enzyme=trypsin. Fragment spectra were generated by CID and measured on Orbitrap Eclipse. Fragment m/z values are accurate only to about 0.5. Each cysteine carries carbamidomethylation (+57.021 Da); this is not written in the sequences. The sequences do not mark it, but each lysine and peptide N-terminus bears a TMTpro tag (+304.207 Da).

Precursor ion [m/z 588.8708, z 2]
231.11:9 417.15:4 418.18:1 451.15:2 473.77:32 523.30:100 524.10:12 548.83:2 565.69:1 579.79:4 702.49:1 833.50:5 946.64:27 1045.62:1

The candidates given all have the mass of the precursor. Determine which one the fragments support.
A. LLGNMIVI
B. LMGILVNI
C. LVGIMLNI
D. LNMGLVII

A fits best. The b and y ion matches total 6 for A, 2 for B, 2 for C and 3 for D.

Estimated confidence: secure
Labelled peaks: 231.11 [y2] | 579.79 [parent-H2O^2] | 702.49 [b4] | 833.50 [b5] | 946.64 [b6] | 1045.62 [b7]